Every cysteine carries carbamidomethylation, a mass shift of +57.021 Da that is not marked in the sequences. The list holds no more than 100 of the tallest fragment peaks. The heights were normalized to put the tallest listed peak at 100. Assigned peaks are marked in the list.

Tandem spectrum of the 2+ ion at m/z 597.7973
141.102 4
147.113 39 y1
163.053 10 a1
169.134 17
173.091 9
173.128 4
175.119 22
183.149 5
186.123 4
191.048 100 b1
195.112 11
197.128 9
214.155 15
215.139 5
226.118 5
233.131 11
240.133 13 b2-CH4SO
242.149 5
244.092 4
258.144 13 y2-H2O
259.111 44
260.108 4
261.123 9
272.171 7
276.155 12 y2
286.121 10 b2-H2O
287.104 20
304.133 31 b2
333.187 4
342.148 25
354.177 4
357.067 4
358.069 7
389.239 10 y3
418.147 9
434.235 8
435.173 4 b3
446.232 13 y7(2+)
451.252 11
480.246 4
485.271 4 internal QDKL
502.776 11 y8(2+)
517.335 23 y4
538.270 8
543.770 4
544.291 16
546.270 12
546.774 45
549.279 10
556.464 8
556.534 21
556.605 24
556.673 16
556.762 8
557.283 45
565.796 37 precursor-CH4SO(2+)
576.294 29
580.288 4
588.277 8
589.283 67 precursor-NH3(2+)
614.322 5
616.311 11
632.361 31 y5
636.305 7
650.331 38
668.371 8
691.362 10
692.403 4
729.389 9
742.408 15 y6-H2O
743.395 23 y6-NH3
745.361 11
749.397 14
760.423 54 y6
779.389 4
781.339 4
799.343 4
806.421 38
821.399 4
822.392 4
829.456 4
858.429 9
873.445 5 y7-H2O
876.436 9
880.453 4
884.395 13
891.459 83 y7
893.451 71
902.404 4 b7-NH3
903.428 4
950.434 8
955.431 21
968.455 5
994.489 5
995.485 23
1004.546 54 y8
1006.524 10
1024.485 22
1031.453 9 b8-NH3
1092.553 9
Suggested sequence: [Carbamyl]-M[Oxidation]IMQDKLEK
P(correct): 99%
Formula: C49H87N13O17S2; Monoisotopic mass: 1193.5784 Da; Mass error: +1.4 ppm; Explained intensity: 42%; Backbone bonds with an ion: 8 of 8; Observed mass: 1193.580 Da; Order taken from the database: none

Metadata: The material is from Homo sapiens. Recorded for this sample: strain: NB4; material: cells; medium: RPMI-1640; method: label-free nanoLC-MS/MS, Q Exactive, Top10 HCD. Digested with trypsin. MS/MS fragmentation: HCD.